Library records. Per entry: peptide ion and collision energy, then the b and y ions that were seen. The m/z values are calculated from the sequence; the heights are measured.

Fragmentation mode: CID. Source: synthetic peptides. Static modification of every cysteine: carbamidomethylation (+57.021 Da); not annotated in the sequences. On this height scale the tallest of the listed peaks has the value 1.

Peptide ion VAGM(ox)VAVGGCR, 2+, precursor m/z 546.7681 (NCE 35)
171.1128; 0.03 (b2+)
175.1190; 0.02 (y1+)
228.1343; 0.03 (b3+)
335.1496; 0.05 (y2+)
375.1697; 0.28 (b4+)
392.1711; 0.16 (y3+)
433.2046; 0.04 (y8++)
449.1925; 1.00 (y4+)
461.7153; 0.30 (y9++)
474.2381; 0.31 (b5+)
497.2339; 0.12 (y10++)
619.2980; 0.67 (y6+)
644.3436; 0.42 (b7+)
701.3651; 0.08 (b8+)
718.3665; 0.31 (y7+)
758.3865; 0.02 (b9+)
865.4019; 0.04 (y8+)
918.4172; 0.03 (b10+)
922.4233; 0.19 (y9+)
993.4604; 0.03 (y10+)

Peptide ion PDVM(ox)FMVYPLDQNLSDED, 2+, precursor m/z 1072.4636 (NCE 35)
459.1908; 0.01 (b4+)
465.1464; 0.01 (y4+)
606.2592; 0.01 (b5+)
692.2733; 0.02 (y6+)
737.2997; 0.07 (b6+)
820.3319; 0.02 (y7+)
836.3681; 0.51 (b7+)
935.3589; 0.12 (y8+)
999.4315; 0.94 (b8+)
1048.4429; 0.03 (y9+)
1096.4843; 0.01 (b9+)
1145.4957; 1.00 (y10+)
1209.5682; 0.13 (b10+)
1308.5590; 0.52 (y11+)
1324.5952; 0.05 (b11+)
1407.6274; 0.05 (y12+)
1452.6538; 0.04 (b12+)
1538.6680; 0.03 (y13+)
1566.6967; 0.01 (b13+)
1679.7808; 0.05 (b14+)
1766.8129; 0.01 (b15+)
1832.7717; 0.01 (y15+)
1881.8397; 0.01 (b16+)

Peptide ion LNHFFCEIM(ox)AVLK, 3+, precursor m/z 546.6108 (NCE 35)
180.1363; 0.02 (y3++)
183.1002; 0.02 (b3++)
228.1343; 0.02 (b2+)
260.1969; 0.16 (y2+)
289.1725; 0.04 (y5++)
330.1686; 0.06 (b5++)
345.7146; 0.17 (y6++)
359.2653; 0.10 (y3+)
365.1932; 0.06 (b3+)
410.1840; 0.22 (b6++)
410.2359; 0.22 (y7++)
430.3024; 0.29 (y4+)
474.7053; 0.92 (b7++)
490.2512; 0.42 (y8++)
512.2616; 0.21 (b4+)
531.2473; 0.64 (b8++)
577.3378; 1.00 (y5+)
604.7650; 0.12 (b9++)
637.3196; 0.08 (y10++)
640.2836; 0.25 (b10++)
659.3300; 0.23 (b5+)
689.8177; 0.52 (b11++)
690.4219; 0.88 (y6+)
705.8491; 0.15 (y11++)
746.3598; 0.36 (b12++)
762.8705; 0.14 (y12++)
819.3607; 0.60 (b6+)
819.4645; 0.60 (y7+)
948.4033; 0.29 (b7+)
979.4951; 0.08 (y8+)
1061.4873; 0.04 (b8+)
1126.5635; 0.01 (y9+)
1273.6320; 0.01 (y10+)
1279.5598; 0.01 (b10+)
1378.6283; 0.01 (b11+)

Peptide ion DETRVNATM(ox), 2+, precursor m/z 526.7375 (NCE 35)
166.0532; 1.00 (y1+)
245.0768; 0.06 (b2+)
267.1009; 0.37 (y2+)
301.1506; 0.01 (b5++)
338.1380; 0.73 (y3+)
346.1245; 0.02 (b3+)
354.1789; 0.01 (y6++)
358.1721; 0.01 (b6++)
393.6907; 0.01 (b7++)
404.7027; 0.01 (y7++)
444.2145; 0.05 (b8++)
452.1810; 0.13 (y4+)
469.2240; 0.01 (y8++)
502.2256; 0.14 (b4+)
551.2494; 0.05 (y5+)
601.2940; 0.15 (b5+)
707.3505; 0.05 (y6+)
715.3369; 0.23 (b6+)
786.3741; 0.41 (b7+)
808.3982; 0.09 (y7+)
887.4218; 0.48 (b8+)

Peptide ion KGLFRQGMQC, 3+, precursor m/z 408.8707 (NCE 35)
179.0485; 0.26 (y1+)
186.1237; 0.01 (b2+)
299.2078; 0.01 (b3+)
301.6923; 0.05 (b5++)
307.1071; 0.04 (y2+)
365.7216; 0.05 (b6++)
390.1680; 0.01 (y6++)
394.2323; 0.07 (b7++)
438.1476; 0.01 (y3+)
446.2762; 0.01 (b4+)
459.7525; 0.46 (b8++)
463.7022; 0.01 (y7++)
495.1690; 0.01 (y4+)
520.2442; 0.01 (y8++)
523.7819; 1.00 (b9++)
548.7549; 0.16 (y9++)
602.3773; 0.01 (b5+)
623.2276; 0.01 (y5+)
730.4359; 0.01 (b6+)
787.4573; 0.01 (b7+)
918.4978; 0.01 (b8+)

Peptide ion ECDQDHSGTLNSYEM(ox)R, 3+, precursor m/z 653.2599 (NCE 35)
226.1021; 0.01 (y3++)
290.0805; 0.03 (b2+)
307.6338; 0.03 (y4++)
322.1544; 0.09 (y2+)
351.1498; 0.07 (y5++)
393.1296; 0.01 (b6++)
405.1075; 0.02 (b3+)
408.1713; 0.21 (y6++)
451.1969; 0.40 (y3+)
464.7133; 0.13 (y7++)
465.1563; 0.13 (b8++)
515.2371; 0.10 (y8++)
515.6802; 0.10 (b9++)
533.1660; 0.01 (b4+)
572.2222; 0.13 (b10++)
587.2639; 0.04 (y10++)
614.2603; 0.60 (y4+)
629.2437; 0.25 (b11++)
655.7933; 0.01 (y11++)
672.7597; 0.07 (b12++)
701.2923; 0.76 (y5+)
713.3068; 0.18 (y12++)
777.3361; 0.09 (y13++)
785.2519; 0.02 (b6+)
815.3352; 1.00 (y6+)
818.8126; 0.04 (b14++)
834.8495; 0.40 (y14++)
872.2839; 0.02 (b7+)
914.8649; 0.02 (y15++)
928.4193; 0.09 (y7+)
929.3054; 0.04 (b8+)
1029.4669; 0.02 (y8+)
1030.3530; 0.03 (b9+)
1086.4884; 0.01 (y9+)
1143.4371; 0.04 (b10+)
1173.5205; 0.01 (y10+)
1310.5793; 0.01 (y11+)
1344.5121; 0.01 (b12+)

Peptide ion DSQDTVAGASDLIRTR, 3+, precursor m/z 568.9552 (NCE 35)
175.1190; 0.02 (y1+)
203.0663; 0.03 (b2+)
273.1795; 0.01 (y4++)
276.1666; 0.01 (y2+)
329.7216; 0.02 (y5++)
331.1248; 0.02 (b3+)
387.2350; 0.02 (y6++)
430.7511; 0.04 (y7++)
432.2677; 0.01 (y3+)
446.1518; 0.04 (b4+)
466.2696; 0.03 (y8++)
494.7803; 0.32 (y9++)
530.2989; 0.52 (y10++)
545.3518; 0.01 (y4+)
547.1995; 0.20 (b5+)
579.8331; 0.18 (y11++)
630.3569; 0.34 (y12++)
646.2679; 0.06 (b6+)
658.4359; 0.01 (y5+)
687.8704; 1.00 (y13++)
715.3495; 0.01 (b14++)
717.3050; 0.04 (b7+)
751.8997; 0.54 (y14++)
765.8734; 0.01 (b15++)
773.4628; 0.01 (y6+)
774.3264; 0.01 (b8+)
795.4157; 0.01 (y15++)
845.3635; 0.01 (b9+)
860.4948; 0.01 (y7+)
931.5320; 0.01 (y8+)
932.3956; 0.01 (b10+)
1047.4225; 0.01 (b11+)
1160.5066; 0.01 (b12+)

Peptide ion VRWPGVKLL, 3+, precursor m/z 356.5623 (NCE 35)
132.1019; 0.06 (y1+)
187.1441; 0.01 (y3++)
221.6317; 0.06 (b3++)
236.6783; 0.04 (y4++)
245.1860; 0.04 (y2+)
256.1768; 1.00 (b2+)
265.1891; 0.01 (y5++)
270.1581; 0.10 (b4++)
298.6688; 0.35 (b5++)
313.7154; 0.35 (y6++)
348.2030; 0.15 (b6++)
373.2809; 0.17 (y3+)
406.7551; 0.19 (y7++)
412.2505; 0.07 (b7++)
442.2561; 0.25 (b3+)
468.7925; 0.18 (b8++)
472.3493; 0.35 (y4+)
484.8056; 0.38 (y8++)
529.3708; 0.42 (y5+)
539.3089; 0.03 (b4+)
596.3303; 0.09 (b5+)
626.4236; 0.04 (y6+)
695.3987; 0.01 (b6+)
823.4937; 0.01 (b7+)